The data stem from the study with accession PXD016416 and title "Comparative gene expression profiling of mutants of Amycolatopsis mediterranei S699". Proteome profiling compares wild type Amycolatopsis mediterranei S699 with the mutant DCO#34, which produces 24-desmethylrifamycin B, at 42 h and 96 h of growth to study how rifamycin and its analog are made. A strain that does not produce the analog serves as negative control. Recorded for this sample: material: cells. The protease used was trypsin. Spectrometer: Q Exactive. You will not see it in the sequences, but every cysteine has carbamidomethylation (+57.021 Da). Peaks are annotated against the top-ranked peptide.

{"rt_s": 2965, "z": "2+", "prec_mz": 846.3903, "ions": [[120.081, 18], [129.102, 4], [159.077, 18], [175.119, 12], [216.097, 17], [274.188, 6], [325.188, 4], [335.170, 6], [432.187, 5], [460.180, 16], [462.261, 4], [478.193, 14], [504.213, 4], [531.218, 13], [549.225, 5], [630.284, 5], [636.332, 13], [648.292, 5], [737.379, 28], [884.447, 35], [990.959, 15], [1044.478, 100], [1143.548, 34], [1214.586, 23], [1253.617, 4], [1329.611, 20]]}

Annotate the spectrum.
* 175.119 = y1
* 274.188 = y2
* 636.332 = y6
* 737.379 = y7
* 884.447 = y8
* 1044.478 = y9
* 1143.548 = y10
* 1214.586 = y11
* 1329.611 = y12
* 159.077 = b2
* 216.097 = b3
* 478.193 = b5
* 460.180 = b5-H2O
* 531.218 = b6-H2O
* 630.284 = b7-H2O
* 120.081 = Imm-F

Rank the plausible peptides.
{"TGGFDAVCFTSSSTVR": 0.99}

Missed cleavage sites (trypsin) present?
None.

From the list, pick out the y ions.
y1, y2, y6, y7, y8, y9, y10, y11 and y12.

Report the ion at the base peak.
m/z 1044.478 is identified as y9, representing the last 9 residues (CFTSSSTVR), charge 1+.